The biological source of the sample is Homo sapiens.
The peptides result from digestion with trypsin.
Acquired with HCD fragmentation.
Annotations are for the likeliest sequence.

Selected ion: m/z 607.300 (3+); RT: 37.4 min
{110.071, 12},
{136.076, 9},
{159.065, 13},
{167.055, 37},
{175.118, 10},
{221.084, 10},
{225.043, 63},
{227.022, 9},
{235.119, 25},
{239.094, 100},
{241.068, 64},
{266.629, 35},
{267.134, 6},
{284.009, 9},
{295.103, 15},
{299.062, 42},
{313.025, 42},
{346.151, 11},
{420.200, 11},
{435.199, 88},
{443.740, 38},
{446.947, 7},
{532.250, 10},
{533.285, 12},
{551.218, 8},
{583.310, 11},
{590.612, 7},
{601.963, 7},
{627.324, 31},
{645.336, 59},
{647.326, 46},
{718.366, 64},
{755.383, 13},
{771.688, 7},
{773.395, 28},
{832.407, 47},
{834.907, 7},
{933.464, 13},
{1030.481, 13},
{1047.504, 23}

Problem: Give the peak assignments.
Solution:
m/z 175.118: y1 +R
m/z 420.200: y3 +NM
m/z 533.285: y4 +L
m/z 647.326: y5 +N
m/z 718.366: y6 +A
m/z 832.407: y7 +N
m/z 933.464: y8 +T
m/z 1047.504: y9 +N
m/z 235.119: b2 +HP
m/z 435.199: b4 +EA
m/z 532.250: b5 +P
m/z 266.629: b5^2+
m/z 645.336: b6 +L
m/z 773.395: b7 +Q
m/z 1030.481: y9-17
m/z 346.151: b3-18
m/z 627.324: b6-18
m/z 755.383: b7-18
m/z 110.071: H immonium

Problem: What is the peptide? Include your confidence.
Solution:
1. HPEAPLQNTNANLNMR (very high)

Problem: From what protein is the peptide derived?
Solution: Gamma-aminobutyric acid receptor subunit alpha-4 (GABRA4, P48169), residues 372 to 387.

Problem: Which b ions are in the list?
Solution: b2, b4, b5, b6 and b7.

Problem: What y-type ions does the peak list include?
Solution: y1, y3, y4, y5, y6, y7, y8 and y9.